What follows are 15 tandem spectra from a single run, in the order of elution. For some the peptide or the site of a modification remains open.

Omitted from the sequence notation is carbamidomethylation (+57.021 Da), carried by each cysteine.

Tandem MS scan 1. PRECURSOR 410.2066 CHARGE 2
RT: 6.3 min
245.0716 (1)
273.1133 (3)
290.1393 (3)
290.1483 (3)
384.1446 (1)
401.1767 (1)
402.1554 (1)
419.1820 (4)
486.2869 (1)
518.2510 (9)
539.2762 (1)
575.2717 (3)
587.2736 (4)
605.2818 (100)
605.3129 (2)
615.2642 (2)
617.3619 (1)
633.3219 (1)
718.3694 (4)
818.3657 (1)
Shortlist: {"TISVEDR": "90%"}
Ion assignments: internal ED at 245.0716 | y2-NH3+ at 273.1133 | y2+ at 290.1483 | y3-H2O+ at 401.1767 | y3-NH3+ at 402.1554 | y3+ at 419.1820 | y4+ at 518.2510 | y5-H2O+ at 587.2736 | y5+ at 605.2818 | y6+ at 718.3694

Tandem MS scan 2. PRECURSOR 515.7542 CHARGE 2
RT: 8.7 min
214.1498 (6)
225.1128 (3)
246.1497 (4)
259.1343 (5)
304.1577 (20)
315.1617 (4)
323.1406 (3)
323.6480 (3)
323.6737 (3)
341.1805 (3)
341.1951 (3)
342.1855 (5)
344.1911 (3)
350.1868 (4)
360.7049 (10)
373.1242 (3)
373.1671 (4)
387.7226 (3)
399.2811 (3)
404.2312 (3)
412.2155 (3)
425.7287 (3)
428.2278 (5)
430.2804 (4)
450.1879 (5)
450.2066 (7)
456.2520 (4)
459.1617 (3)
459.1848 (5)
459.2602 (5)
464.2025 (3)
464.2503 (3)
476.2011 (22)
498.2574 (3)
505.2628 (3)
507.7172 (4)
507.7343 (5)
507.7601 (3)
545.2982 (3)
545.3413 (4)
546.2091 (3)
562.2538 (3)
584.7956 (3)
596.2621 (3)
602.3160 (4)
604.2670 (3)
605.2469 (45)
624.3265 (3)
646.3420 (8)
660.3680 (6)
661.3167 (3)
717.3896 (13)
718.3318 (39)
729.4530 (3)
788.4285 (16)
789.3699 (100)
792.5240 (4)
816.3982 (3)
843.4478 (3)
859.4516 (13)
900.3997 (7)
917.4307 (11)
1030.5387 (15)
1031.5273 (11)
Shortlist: {"IQAIEGDER": "95%"}
Ion assignments: a2+ at 214.1498 | y2+ at 304.1577 | y8-H2O++ at 450.2066 | y4-NH3+ at 459.1848 | y4+ at 476.2011 | y5+ at 605.2469 | y6+ at 718.3318 | y7+ at 789.3699 | y8-NH3+ at 900.3997 | y8+ at 917.4307

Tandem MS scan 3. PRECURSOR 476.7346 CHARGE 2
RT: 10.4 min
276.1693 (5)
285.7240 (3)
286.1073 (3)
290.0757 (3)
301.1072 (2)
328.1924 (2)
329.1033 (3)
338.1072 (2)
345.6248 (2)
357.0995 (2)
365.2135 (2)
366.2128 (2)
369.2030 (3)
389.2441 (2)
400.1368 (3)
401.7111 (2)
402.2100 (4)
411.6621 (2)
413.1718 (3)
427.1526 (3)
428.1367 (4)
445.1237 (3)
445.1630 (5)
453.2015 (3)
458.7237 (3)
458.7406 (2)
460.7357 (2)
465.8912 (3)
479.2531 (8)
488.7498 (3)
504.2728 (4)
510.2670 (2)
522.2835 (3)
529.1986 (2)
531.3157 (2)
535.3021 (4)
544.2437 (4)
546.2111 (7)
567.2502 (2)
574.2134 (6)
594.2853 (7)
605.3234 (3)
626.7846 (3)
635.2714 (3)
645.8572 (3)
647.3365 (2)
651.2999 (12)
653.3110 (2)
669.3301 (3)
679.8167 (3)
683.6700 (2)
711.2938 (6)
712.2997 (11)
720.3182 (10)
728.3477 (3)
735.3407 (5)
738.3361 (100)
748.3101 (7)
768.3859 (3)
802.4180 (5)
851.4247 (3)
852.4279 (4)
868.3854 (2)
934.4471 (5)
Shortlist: {"TLSGDNAFK": "95%"}
Ion assignments: y2-H2O+ at 276.1693 | y3+ at 365.2135 | y4+ at 479.2531 | y5+ at 594.2853 | y6+ at 651.2999 | y7-H2O+ at 720.3182 | y7+ at 738.3361 | y8+ at 851.4247

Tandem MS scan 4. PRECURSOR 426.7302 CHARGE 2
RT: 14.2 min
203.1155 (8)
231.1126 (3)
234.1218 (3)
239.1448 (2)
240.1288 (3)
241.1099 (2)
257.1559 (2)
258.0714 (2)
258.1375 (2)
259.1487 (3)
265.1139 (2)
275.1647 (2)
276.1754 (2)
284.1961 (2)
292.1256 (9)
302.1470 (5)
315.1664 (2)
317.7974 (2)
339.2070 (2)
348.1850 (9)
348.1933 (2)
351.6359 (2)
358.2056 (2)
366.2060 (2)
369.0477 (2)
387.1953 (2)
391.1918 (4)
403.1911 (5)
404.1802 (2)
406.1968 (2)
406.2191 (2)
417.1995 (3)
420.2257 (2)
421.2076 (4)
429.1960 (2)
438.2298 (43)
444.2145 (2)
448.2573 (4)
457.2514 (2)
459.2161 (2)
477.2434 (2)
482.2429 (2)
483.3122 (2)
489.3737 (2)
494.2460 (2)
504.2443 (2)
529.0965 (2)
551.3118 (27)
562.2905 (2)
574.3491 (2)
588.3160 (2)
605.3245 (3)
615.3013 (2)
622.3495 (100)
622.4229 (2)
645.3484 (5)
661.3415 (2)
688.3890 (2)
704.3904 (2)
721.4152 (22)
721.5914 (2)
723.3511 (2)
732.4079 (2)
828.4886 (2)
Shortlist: {"MVAIYQK": "90%"}
Ion assignments: a2+ at 203.1155 | b2+ at 231.1126 | y2-H2O+ at 257.1559 | y2+ at 275.1647 | internal YQ at 292.1256 | b3+ at 302.1470 | internal AIY at 348.1850 | y3-NH3+ at 421.2076 | y3+ at 438.2298 | y4+ at 551.3118 | y5-NH3+ at 605.3245 | y5+ at 622.3495 | y6-NH3+ at 704.3904 | y6+ at 721.4152

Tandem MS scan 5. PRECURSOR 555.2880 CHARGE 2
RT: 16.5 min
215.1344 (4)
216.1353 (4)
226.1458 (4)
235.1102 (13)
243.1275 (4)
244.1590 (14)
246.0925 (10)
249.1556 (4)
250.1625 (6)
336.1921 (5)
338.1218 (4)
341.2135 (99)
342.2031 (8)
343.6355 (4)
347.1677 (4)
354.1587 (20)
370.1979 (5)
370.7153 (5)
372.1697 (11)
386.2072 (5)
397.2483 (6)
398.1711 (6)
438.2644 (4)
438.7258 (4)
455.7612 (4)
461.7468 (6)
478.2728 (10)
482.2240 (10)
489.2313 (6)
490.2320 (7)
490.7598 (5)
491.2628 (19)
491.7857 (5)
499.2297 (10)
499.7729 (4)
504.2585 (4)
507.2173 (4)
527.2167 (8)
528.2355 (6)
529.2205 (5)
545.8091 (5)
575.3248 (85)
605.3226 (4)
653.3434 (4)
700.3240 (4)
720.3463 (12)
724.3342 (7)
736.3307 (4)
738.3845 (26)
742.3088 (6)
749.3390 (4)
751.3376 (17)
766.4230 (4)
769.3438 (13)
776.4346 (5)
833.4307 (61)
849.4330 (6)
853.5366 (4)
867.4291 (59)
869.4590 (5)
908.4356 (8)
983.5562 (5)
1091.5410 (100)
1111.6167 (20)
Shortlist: {"ELEYPHPPK": "90%"}
Ion assignments: a2+ at 215.1344 | b2+ at 243.1275 | y2+ at 244.1590 | y3+ at 341.2135 | b3-H2O+ at 354.1587 | b3+ at 372.1697 | y4+ at 478.2728 | b8++ at 482.2240 | y8++ at 490.7598 | internal EYPH at 527.2167 | y5+ at 575.3248 | y6+ at 738.3845 | b6-H2O+ at 751.3376 | b6+ at 769.3438 | y7+ at 867.4291

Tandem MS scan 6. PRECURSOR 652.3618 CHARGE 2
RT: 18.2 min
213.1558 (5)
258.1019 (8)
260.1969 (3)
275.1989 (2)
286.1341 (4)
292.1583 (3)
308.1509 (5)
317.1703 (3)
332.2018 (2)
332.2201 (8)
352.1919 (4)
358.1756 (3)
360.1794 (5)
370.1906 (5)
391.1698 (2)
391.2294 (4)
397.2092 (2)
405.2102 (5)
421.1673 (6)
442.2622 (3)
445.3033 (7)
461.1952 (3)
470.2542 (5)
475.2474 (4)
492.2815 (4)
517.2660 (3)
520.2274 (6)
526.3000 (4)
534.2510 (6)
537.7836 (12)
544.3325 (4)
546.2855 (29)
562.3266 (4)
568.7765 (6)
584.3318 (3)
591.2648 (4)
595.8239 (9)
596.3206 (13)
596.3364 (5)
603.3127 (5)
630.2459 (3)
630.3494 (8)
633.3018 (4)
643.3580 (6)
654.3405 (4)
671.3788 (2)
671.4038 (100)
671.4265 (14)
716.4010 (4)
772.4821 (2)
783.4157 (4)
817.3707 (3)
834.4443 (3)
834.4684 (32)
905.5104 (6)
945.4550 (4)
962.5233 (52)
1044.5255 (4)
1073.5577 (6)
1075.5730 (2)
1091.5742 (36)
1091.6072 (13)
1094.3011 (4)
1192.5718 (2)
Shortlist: {"IVEGAYPELGKK": "98%"}
Ion assignments: b2+ at 213.1558 | internal EGAY at 421.1673 | a5+ at 442.2622 | y4+ at 445.3033 | b5+ at 470.2542 | y10-NH3++ at 537.7836 | y10++ at 546.2855 | y11++ at 595.8239 | y11++ iso1 at 596.3206 | precursor-H2O++ at 643.3580 | y6+ at 671.4038 | y7+ at 834.4684 | y8+ at 905.5104 | y9+ at 962.5233 | y10-H2O+ at 1073.5577 | y10+ at 1091.5742

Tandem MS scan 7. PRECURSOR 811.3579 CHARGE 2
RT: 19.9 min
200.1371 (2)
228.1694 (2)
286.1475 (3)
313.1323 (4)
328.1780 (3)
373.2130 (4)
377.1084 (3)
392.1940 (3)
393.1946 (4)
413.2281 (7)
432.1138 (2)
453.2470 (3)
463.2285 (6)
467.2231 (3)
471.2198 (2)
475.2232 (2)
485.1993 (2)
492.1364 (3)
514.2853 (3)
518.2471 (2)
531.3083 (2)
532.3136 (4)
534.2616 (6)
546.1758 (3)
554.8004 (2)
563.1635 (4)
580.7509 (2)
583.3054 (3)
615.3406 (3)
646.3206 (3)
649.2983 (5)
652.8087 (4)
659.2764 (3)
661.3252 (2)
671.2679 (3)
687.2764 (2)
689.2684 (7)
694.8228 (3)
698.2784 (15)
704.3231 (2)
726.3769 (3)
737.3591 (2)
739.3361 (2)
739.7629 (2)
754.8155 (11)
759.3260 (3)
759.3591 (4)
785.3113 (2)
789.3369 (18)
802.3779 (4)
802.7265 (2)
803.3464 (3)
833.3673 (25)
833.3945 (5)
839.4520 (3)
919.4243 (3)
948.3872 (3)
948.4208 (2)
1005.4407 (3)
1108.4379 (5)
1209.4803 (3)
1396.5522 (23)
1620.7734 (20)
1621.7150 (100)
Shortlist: none found

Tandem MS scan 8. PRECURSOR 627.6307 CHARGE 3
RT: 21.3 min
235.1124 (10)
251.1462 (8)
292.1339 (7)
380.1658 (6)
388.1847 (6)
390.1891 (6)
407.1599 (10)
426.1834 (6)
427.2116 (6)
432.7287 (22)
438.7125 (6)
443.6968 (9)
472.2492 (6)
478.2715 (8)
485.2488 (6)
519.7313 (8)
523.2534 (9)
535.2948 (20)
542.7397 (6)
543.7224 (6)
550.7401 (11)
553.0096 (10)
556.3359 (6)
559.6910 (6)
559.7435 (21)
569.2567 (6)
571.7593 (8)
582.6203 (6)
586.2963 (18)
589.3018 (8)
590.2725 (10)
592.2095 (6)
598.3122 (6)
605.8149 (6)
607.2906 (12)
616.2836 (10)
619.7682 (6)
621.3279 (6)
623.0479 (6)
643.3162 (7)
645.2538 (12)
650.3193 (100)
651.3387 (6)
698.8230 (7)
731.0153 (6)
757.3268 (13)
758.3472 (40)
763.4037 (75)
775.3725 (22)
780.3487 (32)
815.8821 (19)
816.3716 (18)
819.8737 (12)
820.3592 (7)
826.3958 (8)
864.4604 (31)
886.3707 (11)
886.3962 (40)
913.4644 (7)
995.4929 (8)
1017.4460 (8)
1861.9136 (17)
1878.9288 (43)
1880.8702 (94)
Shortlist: not identified

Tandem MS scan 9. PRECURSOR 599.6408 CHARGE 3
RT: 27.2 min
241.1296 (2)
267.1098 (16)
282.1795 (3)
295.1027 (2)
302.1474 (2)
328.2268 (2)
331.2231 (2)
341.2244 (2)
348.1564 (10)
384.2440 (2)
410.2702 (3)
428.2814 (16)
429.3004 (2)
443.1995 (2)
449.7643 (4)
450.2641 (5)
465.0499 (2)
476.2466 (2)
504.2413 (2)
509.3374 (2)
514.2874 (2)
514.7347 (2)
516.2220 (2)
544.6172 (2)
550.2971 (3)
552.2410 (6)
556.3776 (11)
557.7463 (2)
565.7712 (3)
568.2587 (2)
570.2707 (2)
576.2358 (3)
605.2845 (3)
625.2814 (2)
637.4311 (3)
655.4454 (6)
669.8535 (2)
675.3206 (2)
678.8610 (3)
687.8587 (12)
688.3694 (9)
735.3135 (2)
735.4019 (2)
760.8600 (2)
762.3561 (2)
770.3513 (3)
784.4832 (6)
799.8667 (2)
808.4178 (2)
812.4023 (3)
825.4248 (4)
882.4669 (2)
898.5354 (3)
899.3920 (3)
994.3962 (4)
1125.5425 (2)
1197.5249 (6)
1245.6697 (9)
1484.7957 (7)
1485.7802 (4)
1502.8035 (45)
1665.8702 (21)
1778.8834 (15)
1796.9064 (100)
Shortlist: none found

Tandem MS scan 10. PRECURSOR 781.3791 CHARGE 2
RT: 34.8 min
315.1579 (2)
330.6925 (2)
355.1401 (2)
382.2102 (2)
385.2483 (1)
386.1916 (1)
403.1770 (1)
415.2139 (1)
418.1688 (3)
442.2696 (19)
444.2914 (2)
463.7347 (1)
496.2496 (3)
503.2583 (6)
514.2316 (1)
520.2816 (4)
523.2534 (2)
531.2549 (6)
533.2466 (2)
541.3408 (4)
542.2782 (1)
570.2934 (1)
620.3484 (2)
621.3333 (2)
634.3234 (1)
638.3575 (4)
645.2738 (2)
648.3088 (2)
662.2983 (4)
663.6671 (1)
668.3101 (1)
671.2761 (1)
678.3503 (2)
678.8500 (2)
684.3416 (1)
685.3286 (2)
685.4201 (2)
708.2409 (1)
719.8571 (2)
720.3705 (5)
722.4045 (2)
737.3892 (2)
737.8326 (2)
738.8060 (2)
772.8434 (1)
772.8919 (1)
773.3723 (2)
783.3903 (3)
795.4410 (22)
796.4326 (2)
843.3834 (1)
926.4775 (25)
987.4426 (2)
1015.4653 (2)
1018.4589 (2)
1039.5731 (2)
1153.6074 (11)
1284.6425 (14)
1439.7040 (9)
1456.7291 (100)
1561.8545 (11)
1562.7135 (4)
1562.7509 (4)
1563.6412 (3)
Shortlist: unassigned

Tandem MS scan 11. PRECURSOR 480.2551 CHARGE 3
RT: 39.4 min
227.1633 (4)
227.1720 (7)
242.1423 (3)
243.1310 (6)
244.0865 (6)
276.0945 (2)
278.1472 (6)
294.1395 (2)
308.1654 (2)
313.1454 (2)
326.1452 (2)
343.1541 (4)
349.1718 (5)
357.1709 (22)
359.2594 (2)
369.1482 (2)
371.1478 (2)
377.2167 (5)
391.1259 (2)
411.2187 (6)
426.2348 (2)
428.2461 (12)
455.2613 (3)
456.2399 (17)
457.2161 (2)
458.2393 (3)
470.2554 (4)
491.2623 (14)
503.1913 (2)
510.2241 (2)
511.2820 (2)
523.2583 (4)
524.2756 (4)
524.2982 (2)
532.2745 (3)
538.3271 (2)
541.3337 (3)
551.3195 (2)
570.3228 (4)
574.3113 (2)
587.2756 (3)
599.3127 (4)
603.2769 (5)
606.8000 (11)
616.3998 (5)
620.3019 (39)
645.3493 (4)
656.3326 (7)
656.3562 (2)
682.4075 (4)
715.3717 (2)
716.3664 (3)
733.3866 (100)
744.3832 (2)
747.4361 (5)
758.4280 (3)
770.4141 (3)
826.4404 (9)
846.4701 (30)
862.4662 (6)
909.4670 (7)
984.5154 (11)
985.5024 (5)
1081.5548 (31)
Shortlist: {"LIMPGTGIGHLSDK": "80%"}
Ion assignments: b2+ at 227.1720 | y3+ at 349.1718 | internal PGTGI at 426.2348 | b4+ at 455.2613 | y11-H2O++ at 532.2745 | y5+ at 599.3127 | y12++ at 606.8000 | y6+ at 656.3326 | y8+ at 826.4404 | y9-H2O+ at 909.4670 | y10+ at 984.5154 | y11+ at 1081.5548

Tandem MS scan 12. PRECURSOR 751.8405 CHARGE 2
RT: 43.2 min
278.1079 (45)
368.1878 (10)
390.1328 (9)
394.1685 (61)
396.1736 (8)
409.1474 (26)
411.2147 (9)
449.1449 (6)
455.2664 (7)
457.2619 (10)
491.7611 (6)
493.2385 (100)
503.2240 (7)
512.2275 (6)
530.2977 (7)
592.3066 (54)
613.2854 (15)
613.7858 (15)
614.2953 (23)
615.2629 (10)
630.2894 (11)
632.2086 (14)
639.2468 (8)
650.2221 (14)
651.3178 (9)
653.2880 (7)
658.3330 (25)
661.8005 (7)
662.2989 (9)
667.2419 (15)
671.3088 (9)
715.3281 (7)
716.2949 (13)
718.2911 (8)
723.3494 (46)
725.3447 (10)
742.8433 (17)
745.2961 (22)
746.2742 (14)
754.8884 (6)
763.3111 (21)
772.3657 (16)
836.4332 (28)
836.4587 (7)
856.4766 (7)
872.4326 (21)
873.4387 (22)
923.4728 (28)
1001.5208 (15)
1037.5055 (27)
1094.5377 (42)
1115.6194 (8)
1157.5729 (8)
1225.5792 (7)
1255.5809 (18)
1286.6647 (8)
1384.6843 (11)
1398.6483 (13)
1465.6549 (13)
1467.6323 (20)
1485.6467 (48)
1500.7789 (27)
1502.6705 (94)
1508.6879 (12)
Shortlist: {"YNMGNSLMVVCSK": "99%"}
Ion assignments: b2+ at 278.1079 | y3+ at 394.1685 | b3+ at 409.1474 | b4-NH3+ at 449.1449 | y4+ at 493.2385 | y5+ at 592.3066 | y11++ at 613.2854 | y11++ iso1 at 613.7858 | a6+ at 639.2468 | b6-NH3+ at 650.2221 | y12-NH3++ at 661.8005 | y12-NH3++ iso1 at 662.2989 | b6+ at 667.2419 | y6+ at 723.3494 | precursor-H2O++ at 742.8433 | b7-NH3+ at 763.3111 | y7+ at 836.4332 | y8+ at 923.4728 | y9+ at 1037.5055 | y10+ at 1094.5377 | y11+ at 1225.5792 | precursor+ at 1502.6705

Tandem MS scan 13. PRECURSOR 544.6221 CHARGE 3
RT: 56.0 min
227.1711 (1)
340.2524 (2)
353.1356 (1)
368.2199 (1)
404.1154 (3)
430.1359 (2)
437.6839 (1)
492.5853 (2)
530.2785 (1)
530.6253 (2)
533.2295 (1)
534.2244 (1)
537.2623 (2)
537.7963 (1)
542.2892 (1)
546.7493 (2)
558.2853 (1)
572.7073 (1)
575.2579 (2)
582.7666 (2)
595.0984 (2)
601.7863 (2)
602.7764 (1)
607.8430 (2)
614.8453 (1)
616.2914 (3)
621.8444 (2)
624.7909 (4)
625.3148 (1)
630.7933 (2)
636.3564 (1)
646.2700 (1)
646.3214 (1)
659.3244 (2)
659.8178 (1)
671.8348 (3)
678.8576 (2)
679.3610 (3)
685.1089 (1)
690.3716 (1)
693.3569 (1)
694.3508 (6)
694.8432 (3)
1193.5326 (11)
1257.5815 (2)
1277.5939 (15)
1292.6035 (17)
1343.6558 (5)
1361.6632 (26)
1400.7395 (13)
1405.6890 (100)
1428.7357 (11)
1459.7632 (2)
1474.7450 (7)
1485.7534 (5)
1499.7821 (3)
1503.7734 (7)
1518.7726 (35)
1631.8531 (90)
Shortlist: unidentified

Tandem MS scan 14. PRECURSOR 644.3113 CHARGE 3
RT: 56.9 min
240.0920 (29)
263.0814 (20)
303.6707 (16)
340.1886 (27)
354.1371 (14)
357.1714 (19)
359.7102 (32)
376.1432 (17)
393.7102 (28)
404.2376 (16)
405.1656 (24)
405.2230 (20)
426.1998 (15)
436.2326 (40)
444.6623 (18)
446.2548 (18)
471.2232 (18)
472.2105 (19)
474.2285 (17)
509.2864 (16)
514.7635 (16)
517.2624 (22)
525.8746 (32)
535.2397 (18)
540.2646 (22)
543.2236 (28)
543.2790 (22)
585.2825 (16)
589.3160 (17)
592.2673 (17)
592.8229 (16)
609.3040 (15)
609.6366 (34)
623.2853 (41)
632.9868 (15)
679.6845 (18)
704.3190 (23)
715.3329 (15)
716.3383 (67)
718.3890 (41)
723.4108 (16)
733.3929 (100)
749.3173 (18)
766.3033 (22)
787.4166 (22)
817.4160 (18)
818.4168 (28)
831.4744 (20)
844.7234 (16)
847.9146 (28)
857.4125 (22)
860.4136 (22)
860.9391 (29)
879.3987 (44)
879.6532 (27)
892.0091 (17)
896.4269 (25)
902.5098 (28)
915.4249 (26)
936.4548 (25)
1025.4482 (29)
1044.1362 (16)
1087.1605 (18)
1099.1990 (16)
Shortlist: not identified

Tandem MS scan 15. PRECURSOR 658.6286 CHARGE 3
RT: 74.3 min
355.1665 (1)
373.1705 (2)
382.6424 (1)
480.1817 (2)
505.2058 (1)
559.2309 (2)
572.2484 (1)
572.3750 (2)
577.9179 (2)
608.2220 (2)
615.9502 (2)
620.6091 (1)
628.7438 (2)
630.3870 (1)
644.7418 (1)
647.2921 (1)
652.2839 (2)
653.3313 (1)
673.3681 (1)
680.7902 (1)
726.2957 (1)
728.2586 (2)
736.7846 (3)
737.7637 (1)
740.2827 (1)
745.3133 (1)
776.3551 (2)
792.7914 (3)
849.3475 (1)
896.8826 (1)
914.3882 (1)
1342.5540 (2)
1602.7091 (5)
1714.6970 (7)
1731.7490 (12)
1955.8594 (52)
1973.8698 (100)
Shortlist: unassigned

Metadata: Cleaved with trypsin.